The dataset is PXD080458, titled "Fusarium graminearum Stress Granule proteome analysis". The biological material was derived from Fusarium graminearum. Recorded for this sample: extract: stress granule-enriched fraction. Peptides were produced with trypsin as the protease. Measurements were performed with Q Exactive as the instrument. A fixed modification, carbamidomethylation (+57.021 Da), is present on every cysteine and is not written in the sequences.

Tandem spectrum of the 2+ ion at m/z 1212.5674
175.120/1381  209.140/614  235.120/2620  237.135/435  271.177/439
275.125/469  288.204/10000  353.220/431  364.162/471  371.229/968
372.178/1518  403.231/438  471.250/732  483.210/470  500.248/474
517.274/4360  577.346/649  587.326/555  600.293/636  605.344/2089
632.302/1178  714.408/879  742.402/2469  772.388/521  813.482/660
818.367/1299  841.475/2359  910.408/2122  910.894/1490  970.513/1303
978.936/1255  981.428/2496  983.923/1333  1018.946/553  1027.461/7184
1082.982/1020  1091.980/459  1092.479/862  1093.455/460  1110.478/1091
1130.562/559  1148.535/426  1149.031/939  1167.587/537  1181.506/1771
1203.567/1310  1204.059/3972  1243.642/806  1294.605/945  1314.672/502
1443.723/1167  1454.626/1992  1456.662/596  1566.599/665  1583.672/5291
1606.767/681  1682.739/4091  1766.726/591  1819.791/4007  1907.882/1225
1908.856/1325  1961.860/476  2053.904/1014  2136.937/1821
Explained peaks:
y1: 175.120
y2: 288.204
y3: 403.231
y4: 517.274
y5: 632.302
y7: 818.367
y8: 981.428
y9: 1110.478
y10: 1181.506
y11: 1294.605
y12: 1454.626
y13: 1583.672
y14: 1682.739
y15: 1819.791
y15++: 910.408
y16++: 978.936
y17: 2053.904
y17++: 1027.461
y18++: 1091.980
y19++: 1148.535
b3: 371.229
b5: 605.344
b6: 742.402
b7: 841.475
b8: 970.513
b9: 1130.562
b10: 1243.642
b11: 1314.672
b12: 1443.723
b13: 1606.767
b16: 1907.882
b18: 2136.937
y2-NH3: 271.177
y4-NH3: 500.248
y9-H2O: 1092.479
y9-NH3: 1093.455
y17-NH3++: 1018.946
y18-H2O++: 1082.982
b3-H2O: 353.220
b5-H2O: 587.326
a5: 577.346
a6: 714.408
prec-H2O++: 1203.567
prec-NH3++: 1204.059
internal HV-CO: 209.140
internal PH: 235.120
internal HV: 237.135
internal HH: 275.125
internal EPH: 364.162
internal PHH: 372.178
internal PHHV: 471.250
internal PHHVE: 600.293
y19++ iso1: 1149.031
Rank 1: KLEPHHVECIAEYGEDNDLR, probability 99%
PTMs: only the fixed ones
Formula: C103H158N30O36S
Precursor error: +1.1 ppm
Explained intensity: 91%
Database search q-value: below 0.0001
Precursor neutral mass: 2423.120 Da